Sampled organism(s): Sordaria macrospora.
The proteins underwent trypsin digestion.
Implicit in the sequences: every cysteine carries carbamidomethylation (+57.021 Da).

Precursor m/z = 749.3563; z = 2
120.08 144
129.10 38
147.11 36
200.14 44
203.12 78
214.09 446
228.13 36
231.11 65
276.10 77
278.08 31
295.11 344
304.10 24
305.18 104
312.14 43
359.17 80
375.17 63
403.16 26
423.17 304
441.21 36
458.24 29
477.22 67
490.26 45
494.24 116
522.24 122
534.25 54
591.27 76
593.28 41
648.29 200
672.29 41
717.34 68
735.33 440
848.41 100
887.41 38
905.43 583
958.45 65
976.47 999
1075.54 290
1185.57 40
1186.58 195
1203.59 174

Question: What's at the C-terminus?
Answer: K, lysine.

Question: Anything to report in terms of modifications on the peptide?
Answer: Yes. Modification entry: oxidation on M2.

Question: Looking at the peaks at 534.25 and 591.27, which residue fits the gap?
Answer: Between the peaks lies a gap of 57.02, matching glycine (G), for which the residue mass is 57.02.

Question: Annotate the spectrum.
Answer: 147.11 -> y(1) | 305.18 -> y(3) | 534.25 -> y(6) | 591.27 -> y(7) | 648.29 -> y(8) | 735.33 -> y(9) | 848.41 -> y(10) | 905.43 -> y(11) | 976.47 -> y(12) | 1075.54 -> y(13) | 1203.59 -> y(14) | 295.11 -> b(2) | 423.17 -> b(3) | 522.24 -> b(4) | 129.10 -> y(1)-H2O | 958.45 -> y(12)-H2O | 1186.58 -> y(14)-NH3 | 231.11 -> b(2)-CH4SO | 359.17 -> b(3)-CH4SO | 458.24 -> b(4)-CH4SO | 494.24 -> a(4) | 200.14 -> int QV-CO | 228.13 -> int QV | 276.10 -> int M(ox)Q | 375.17 -> int M(ox)QV | 120.08 -> immonium F

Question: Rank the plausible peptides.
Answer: FM(ox)QVAGLSGGGGDGTK, probability 99%

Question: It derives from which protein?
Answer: D-3-phosphoglycerate dehydrogenase (SMACR_03452, A0A8S8ZXM4), residues 575 to 590.

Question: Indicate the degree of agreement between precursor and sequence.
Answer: m/z calculated: 749.3537. Resulting error: +3.4 ppm.

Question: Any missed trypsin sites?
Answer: There are none.